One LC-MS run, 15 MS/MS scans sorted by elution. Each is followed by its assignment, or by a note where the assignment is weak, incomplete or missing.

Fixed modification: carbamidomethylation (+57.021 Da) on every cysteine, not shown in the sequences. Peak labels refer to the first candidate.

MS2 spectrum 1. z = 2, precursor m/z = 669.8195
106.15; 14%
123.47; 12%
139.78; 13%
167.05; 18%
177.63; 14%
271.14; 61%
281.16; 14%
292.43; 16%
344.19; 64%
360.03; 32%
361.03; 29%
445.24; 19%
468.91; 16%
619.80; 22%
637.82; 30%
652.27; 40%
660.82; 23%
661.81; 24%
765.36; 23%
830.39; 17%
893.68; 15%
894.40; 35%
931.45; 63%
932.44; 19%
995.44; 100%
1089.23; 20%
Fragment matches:
m/z 652.27: y5
m/z 765.36: y6 +I
m/z 894.40: y7 +E
m/z 995.44: y8 +T
m/z 344.19: b2 +TK(gg)
m/z 445.24: b3 +T
m/z 931.45: y8-CH4SO
m/z 637.82: precursor-CH4SO^2
m/z 660.82: precursor-H2O^2
Likeliest peptide: TK(gg)TEISEM(ox)NR (confidence 90%)
Calculated mass: 1337.6245 Da; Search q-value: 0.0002; Protein: Keratin, type II cytoskeletal 8 (KRT8, P05787)

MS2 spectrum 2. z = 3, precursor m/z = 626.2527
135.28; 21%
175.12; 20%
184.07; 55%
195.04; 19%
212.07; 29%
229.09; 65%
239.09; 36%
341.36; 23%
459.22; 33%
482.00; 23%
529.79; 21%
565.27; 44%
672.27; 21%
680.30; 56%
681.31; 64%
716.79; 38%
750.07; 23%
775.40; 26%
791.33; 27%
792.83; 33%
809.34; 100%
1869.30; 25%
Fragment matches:
m/z 175.12: y1 +R
m/z 565.27: y4 +ENF
m/z 680.30: y5 +D
m/z 809.34: y6 +E
m/z 716.79: y10^2
m/z 229.09: b2 +NN
m/z 791.33: y6-H2O
m/z 212.07: b2-NH3
Likeliest peptide: NNSEK(gg)M(ox)SM(ox)EDENFR (confidence 90%)
Calculated mass: 1875.7363 Da; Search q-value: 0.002; Protein: Zinc finger CCCH domain-containing protein 14 (ZC3H14, Q6PJT7)

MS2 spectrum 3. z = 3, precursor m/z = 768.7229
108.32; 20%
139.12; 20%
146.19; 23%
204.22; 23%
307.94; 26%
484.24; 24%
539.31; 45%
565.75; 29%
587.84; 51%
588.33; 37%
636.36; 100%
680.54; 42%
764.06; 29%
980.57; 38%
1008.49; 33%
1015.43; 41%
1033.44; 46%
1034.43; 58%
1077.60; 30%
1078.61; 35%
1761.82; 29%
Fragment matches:
m/z 980.57: y8
m/z 1077.60: y9 +P
m/z 539.31: y9^2
m/z 587.84: y10^2 +P
m/z 636.36: y11^2 +P
m/z 1033.44: b9
m/z 565.75: b10^2 +P
m/z 1015.43: b9-H2O
m/z 1034.43: b9 iso1
Likeliest peptide: TDSREDEISPPPPNPVVK(gg)GR (confidence 60%); other (confidence 40%)

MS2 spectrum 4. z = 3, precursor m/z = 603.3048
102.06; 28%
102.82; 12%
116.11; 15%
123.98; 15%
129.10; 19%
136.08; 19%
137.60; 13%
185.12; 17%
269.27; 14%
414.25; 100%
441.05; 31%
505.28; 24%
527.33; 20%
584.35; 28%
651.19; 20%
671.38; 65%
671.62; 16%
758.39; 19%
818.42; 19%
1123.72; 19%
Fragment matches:
m/z 414.25: y4
m/z 527.33: y5 +L
m/z 584.35: y6 +G
m/z 671.38: y7 +S
m/z 818.42: y8 +M(ox)
m/z 505.28: b3 +K(gg)YV
m/z 102.06: E immonium
m/z 136.08: Y immonium
Likeliest peptide: K(gg)YVLNEEM(ox)SGLPAAR (confidence 90%)
Calculated mass: 1806.8934 Da; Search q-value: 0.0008; Protein: Fatty acyl-CoA reductase 1 (FAR1, Q8WVX9)

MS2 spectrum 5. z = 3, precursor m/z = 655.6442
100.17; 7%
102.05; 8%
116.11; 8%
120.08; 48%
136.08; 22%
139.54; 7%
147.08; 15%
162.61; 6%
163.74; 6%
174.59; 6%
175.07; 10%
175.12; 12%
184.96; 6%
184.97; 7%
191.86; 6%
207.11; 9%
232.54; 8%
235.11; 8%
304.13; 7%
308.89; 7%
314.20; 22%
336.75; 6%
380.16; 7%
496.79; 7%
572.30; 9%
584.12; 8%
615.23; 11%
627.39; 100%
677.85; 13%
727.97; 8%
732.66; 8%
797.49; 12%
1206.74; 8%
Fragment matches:
m/z 175.12: y1 +R
m/z 627.39: y4 +PLK(gg)
m/z 314.20: y4^2
m/z 797.49: y6 +GI
m/z 677.85: y11^2
m/z 175.07: b2 +SS
m/z 304.13: b3-H2O
m/z 147.08: a2
m/z 207.11: int. SF-CO
m/z 235.11: int. SF
m/z 615.23: int. PDESEG
m/z 102.05: E immonium
m/z 120.08: F immonium
Likeliest peptide: SSFSSDPDESEGIPLK(gg)R (confidence 90%)
Calculated mass: 1963.9123 Da; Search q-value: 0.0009; Protein: Isoform Short of Proliferation marker protein Ki-67 (MKI67, P46013-2)

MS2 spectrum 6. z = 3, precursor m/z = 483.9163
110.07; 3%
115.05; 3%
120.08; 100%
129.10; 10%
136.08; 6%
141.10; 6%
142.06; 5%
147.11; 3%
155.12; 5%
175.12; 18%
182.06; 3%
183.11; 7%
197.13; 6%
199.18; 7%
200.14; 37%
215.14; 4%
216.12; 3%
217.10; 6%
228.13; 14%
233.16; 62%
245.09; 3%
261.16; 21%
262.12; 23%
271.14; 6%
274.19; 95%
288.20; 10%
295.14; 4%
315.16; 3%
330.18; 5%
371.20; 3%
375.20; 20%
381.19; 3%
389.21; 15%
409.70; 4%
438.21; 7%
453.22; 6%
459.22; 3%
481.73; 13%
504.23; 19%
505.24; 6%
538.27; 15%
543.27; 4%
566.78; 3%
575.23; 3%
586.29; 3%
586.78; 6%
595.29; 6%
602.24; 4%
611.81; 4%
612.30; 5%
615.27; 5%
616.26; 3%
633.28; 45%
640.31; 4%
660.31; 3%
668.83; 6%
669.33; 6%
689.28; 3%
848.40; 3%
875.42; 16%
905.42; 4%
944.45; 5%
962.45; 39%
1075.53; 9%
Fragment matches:
m/z 175.12: y1 +R
m/z 274.19: y2 +V
m/z 389.21: y3 +D
m/z 633.28: y5 +ED
m/z 875.42: y6 +K(gg)
m/z 438.21: y6^2
m/z 962.45: y7 +S
m/z 481.73: y7^2
m/z 1075.53: y8 +L
m/z 538.27: y8^2
m/z 595.29: y9^2 +N
m/z 668.83: y10^2 +F
m/z 261.16: b2 +LF
m/z 375.20: b3 +N
m/z 371.20: y3-H2O
m/z 615.27: y5-H2O
m/z 944.45: y7-H2O
m/z 586.29: y9-H2O^2
m/z 586.78: y9-NH3^2
m/z 660.31: y10-NH3^2
m/z 233.16: a2
m/z 200.14: int. NL-CO
m/z 228.13: int. NL
m/z 262.12: int. FN
m/z 315.16: int. NLS
m/z 330.18: int. SK(gg)
m/z 602.24: int. K(gg)EDD
m/z 120.08: F immonium
m/z 669.33: y10^2 iso1
Likeliest peptide: LFNLSK(gg)EDDVR (confidence 99%)
Calculated mass: 1448.7260 Da; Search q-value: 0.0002; Protein: Small ribosomal subunit protein eS6 (RPS6, P62753)

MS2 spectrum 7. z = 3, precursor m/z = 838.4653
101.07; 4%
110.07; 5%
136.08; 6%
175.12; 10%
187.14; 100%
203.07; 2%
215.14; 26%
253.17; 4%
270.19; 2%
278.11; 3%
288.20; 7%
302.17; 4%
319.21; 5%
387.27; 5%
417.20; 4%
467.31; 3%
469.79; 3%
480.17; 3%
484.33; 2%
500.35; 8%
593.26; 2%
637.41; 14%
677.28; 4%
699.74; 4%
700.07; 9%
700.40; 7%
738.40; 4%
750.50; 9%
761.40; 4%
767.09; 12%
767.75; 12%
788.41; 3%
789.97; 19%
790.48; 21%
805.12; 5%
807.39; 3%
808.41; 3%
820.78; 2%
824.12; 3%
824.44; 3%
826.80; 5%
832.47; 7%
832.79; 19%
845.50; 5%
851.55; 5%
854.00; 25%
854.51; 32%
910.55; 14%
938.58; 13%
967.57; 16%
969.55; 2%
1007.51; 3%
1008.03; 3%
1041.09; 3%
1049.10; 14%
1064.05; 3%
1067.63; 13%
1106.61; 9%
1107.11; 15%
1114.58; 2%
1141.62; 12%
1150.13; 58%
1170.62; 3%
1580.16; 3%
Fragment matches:
m/z 175.12: y1 +R
m/z 288.20: y2 +L
m/z 789.97: y12^2
m/z 854.00: y13^2 +Q
m/z 910.55: y14^2 +I
m/z 967.57: y15^2 +N
m/z 1049.10: y16^2 +Y
m/z 1106.61: y17^2 +D
m/z 1150.13: y18^2 +S
m/z 767.09: y18^3
m/z 215.14: b2 +TL
m/z 302.17: b3 +S
m/z 417.20: b4 +D
m/z 807.39: b7 +YNI
m/z 270.19: y2-H2O
m/z 1141.62: y18-NH3^2
m/z 677.28: b6-NH3
m/z 187.14: a2
m/z 832.47: precursor-H2O^3
m/z 832.79: precursor-NH3^3
m/z 203.07: int. SD
m/z 278.11: int. YN
m/z 480.17: int. SDYN
m/z 101.07: Q immonium
m/z 110.07: H immonium
m/z 136.08: Y immonium
m/z 790.48: y12^2 iso1
m/z 854.51: y13^2 iso1
m/z 1107.11: y17^2 iso1
Likeliest peptide: TLSDYNIQK(gg)ESTLHLVLRLR (confidence 90%)
Calculated mass: 2512.3762 Da; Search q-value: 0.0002

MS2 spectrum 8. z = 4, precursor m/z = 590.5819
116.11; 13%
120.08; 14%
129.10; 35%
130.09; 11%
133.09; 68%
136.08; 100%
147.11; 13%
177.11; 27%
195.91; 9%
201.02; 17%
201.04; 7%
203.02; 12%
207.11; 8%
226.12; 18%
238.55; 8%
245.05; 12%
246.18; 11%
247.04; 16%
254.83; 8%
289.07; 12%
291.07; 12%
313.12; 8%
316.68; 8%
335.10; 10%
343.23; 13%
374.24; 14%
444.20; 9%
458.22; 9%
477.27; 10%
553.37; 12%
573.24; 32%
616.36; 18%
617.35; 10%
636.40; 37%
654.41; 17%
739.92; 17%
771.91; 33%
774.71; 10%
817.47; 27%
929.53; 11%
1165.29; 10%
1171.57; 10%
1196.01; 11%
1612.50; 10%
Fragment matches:
m/z 147.11: y1 +K
m/z 246.18: y2 +V
m/z 374.24: y4 +GA
m/z 616.36: y6 +EI
m/z 929.53: y8 +AK(gg)
m/z 771.91: y14^2
m/z 343.23: b3 +KLT
m/z 553.37: b5 +PI
m/z 654.41: b6 +T
m/z 817.47: b7 +Y
m/z 129.10: y1-H2O
m/z 130.09: y1-NH3
m/z 739.92: y14-CH4SO^2
m/z 636.40: b6-H2O
m/z 226.12: int. PQ
m/z 136.08: Y immonium
Likeliest peptide: KLTPITYPQGLAM(ox)AK(gg)EIGAVK (confidence 90%)
Calculated mass: 2358.2981 Da; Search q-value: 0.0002; Protein: Ras-related C3 botulinum toxin substrate 1 (RAC1, P63000)

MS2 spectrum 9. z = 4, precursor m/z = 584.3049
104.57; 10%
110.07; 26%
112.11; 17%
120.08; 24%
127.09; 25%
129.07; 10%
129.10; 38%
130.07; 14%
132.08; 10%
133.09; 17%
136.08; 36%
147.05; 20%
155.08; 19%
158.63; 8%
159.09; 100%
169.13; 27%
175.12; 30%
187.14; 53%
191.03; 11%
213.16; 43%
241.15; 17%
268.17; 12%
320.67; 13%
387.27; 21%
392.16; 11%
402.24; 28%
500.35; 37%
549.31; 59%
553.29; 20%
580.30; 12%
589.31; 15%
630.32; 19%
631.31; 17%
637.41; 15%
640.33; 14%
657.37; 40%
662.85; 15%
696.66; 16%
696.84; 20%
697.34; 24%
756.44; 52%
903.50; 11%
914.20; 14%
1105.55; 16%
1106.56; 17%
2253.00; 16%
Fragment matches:
m/z 175.12: y1 +R
m/z 402.24: y4 +GGL
m/z 549.31: y5 +F
m/z 1105.55: y9
m/z 553.29: y9^2
m/z 696.84: y12^2 +DTA
m/z 155.08: b2 +GP
m/z 268.17: b3 +I
m/z 657.37: b6 +KFN
m/z 756.44: b7 +V
m/z 580.30: y10-NH3^2
m/z 630.32: y11-H2O^2
m/z 320.67: b6-NH3^2
m/z 127.09: a2
m/z 129.07: int. AG
m/z 120.08: F immonium
m/z 159.09: W immonium
m/z 1106.56: y9 iso1
Likeliest peptide: GPIKFNVWDTAGQEK(gg)FGGLR (confidence 90%)
Calculated mass: 2333.1917 Da; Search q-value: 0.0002; Protein: GTP-binding nuclear protein Ran (RAN, P62826)

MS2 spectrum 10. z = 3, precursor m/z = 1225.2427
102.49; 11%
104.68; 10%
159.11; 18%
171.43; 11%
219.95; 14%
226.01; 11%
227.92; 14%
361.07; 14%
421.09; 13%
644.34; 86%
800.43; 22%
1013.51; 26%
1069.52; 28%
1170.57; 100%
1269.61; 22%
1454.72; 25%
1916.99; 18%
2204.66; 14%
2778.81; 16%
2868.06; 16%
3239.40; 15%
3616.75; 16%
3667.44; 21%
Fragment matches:
m/z 644.34: y6
m/z 800.43: y8 +GV
m/z 1069.52: y11 +GPD
m/z 1170.57: y12 +T
m/z 1454.72: y15 +ANV
m/z 1269.61: y25^2
m/z 159.11: a2
Likeliest peptide: SVGDGETVEFDVVEGEK(gg)GAEAANVTGPDGVPVEGSR (confidence 60%); other (confidence 40%)

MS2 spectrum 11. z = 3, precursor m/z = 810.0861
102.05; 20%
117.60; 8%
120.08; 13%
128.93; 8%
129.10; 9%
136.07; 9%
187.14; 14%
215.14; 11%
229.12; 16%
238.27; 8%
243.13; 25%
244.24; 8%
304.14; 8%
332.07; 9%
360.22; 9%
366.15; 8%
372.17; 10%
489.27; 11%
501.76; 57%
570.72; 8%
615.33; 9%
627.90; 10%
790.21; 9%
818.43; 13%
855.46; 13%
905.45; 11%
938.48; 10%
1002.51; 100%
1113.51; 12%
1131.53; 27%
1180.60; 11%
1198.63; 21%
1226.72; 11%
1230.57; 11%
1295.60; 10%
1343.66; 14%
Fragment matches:
m/z 905.45: b9
m/z 1002.51: b10 +P
m/z 501.76: b10^2
m/z 1131.53: b11 +E
m/z 120.08: F immonium
Likeliest peptide: KFDEGVASAPEVVDM(ox)QKRLHR (confidence 60%); other (confidence 40%)

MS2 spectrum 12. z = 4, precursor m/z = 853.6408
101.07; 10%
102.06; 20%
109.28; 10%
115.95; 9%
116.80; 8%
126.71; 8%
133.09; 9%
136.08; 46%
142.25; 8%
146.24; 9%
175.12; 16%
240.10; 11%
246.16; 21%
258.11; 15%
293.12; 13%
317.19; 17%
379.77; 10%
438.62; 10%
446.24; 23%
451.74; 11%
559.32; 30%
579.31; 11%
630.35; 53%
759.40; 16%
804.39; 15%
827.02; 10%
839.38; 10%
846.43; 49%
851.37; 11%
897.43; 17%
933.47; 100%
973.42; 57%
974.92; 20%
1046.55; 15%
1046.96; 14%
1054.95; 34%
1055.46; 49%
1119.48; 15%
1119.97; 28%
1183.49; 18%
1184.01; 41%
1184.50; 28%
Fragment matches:
m/z 175.12: y1 +R
m/z 246.16: y2 +A
m/z 317.19: y3 +A
m/z 446.24: y4 +E
m/z 559.32: y5 +L
m/z 630.35: y6 +A
m/z 759.40: y7 +E
m/z 846.43: y8 +S
m/z 933.47: y9 +S
m/z 1046.55: y10 +L
m/z 804.39: b6
m/z 973.42: b16^2
m/z 1054.95: b17^2 +Y
m/z 1119.48: b18^2 +E
m/z 1183.49: b19^2 +Q
m/z 827.02: b20^3 +L
m/z 240.10: int. EQ-H2O
m/z 258.11: int. EQ
m/z 101.07: Q immonium
m/z 102.06: E immonium
m/z 136.08: Y immonium
Likeliest peptide: AK(gg)VDEFPLCGHM(ox)VSDEYEQLSSEALEAAR (confidence 98%)
Calculated mass: 3410.5395 Da; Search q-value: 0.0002; Protein: Large ribosomal subunit protein uL16 (RPL10, P27635)

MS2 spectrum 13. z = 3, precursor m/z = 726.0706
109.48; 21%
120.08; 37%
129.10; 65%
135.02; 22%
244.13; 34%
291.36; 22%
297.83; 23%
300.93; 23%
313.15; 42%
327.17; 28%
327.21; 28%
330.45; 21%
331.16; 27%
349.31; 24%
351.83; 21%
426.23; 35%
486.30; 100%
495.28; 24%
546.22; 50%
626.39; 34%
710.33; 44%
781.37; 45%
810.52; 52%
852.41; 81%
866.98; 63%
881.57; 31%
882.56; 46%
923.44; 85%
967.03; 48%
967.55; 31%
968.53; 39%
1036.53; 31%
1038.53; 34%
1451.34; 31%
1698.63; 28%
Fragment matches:
m/z 710.33: y6
m/z 781.37: y7 +A
m/z 852.41: y8 +A
m/z 923.44: y9 +A
m/z 1036.53: y10 +L
m/z 866.98: y16^2
m/z 967.03: y18^2 +SL
m/z 244.13: b3 +SGV
m/z 331.16: b4 +S
m/z 129.10: y1-H2O
m/z 313.15: b4-H2O
m/z 426.23: b5-H2O
Likeliest peptide: SGVSLAALKK(gg)ALAAAGYDVEK (confidence 50%); SGVSLAALK(gg)KALAAAGYDVEK (confidence 40%)
Localization is not certain.

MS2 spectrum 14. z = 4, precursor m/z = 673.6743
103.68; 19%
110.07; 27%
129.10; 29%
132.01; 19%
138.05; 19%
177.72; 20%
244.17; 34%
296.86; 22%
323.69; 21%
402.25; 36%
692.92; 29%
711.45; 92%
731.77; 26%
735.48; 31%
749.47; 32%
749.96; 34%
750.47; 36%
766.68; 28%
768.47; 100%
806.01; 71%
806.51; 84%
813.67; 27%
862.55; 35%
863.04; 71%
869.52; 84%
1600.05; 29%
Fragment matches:
m/z 402.25: y3 +LNR
m/z 711.45: y6 +PLV
m/z 768.47: y7 +G
m/z 869.52: y8 +T
m/z 692.92: b13^2
m/z 749.47: b14^2 +L
m/z 806.01: b15^2 +L
m/z 862.55: b16^2 +L
m/z 806.51: b15^2 iso1
m/z 863.04: b16^2 iso1
Likeliest peptide: GKRVVFLKQLASGLLLVTGPLVLNR (confidence 90%)
Calculated mass: 2690.6687 Da; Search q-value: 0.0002; Protein: Large ribosomal subunit protein eL6 (RPL6, Q02878)

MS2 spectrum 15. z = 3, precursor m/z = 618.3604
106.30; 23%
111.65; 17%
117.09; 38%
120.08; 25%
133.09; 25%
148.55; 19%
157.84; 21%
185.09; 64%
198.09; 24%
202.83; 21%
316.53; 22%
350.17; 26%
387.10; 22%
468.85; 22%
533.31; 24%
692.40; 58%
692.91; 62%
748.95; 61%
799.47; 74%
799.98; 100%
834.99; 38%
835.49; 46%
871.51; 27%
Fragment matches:
m/z 692.40: y11^2
m/z 748.95: y12^2 +L
m/z 799.47: y13^2 +T
m/z 834.99: y14^2 +A
m/z 185.09: b2 +(ac)-AA
m/z 120.08: F immonium
m/z 692.91: y11^2 iso1
m/z 799.98: y13^2 iso1
m/z 835.49: y14^2 iso1
Likeliest peptide: (ac)-AAATLTSKLYSLLFRR (confidence 90%)
Calculated mass: 1852.0571 Da; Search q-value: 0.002; Protein: Cytochrome b-c1 complex subunit 9 (UQCR10, Q9UDW1)

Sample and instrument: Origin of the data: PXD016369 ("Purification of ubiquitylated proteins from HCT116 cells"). The sample analysed here came from Homo sapiens. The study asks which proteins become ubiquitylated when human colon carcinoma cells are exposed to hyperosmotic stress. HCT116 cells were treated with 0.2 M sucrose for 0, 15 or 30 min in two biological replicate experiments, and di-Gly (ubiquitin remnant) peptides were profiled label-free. The proteins had been digested by trypsin. Instrument | Q Exactive.